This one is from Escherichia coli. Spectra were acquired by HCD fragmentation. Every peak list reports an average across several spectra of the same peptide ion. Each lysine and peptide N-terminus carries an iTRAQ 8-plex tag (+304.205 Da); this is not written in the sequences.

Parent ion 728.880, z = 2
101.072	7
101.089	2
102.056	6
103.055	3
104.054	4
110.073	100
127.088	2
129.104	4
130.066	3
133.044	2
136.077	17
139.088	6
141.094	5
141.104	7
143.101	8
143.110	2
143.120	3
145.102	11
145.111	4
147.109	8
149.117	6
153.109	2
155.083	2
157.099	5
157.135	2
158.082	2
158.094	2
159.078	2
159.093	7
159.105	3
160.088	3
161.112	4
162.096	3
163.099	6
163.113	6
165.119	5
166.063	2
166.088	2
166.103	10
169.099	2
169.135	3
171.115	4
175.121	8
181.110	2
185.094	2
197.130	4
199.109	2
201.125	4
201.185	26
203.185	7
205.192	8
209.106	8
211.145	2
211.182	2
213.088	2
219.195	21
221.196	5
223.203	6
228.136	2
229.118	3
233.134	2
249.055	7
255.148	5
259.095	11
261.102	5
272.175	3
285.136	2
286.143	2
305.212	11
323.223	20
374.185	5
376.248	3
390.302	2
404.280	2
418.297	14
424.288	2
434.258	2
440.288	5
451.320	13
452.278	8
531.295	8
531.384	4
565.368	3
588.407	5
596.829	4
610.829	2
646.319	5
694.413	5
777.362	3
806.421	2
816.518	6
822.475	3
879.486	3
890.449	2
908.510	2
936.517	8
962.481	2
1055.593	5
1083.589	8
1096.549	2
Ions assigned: {"110.073": "imm(H)", "305.212": "intact tag", "936.517": "b6", "452.278": "b1", "1083.589": "b7", "101.072": "imm(Q)", "102.056": "imm(E)", "694.413": "b3", "1055.593": "a7", "374.185": "y3", "565.368": "b2", "879.486": "b5", "822.475": "b4", "610.829": "b8++", "424.288": "a1", "166.088": "y1", "908.510": "a6"}
Match: FLEQGGFHAF [99%]
Modified residues: only the fixed ones; Source protein: L-arabinose isomerase (araA, P08202); Location: 266-275; Species: Escherichia coli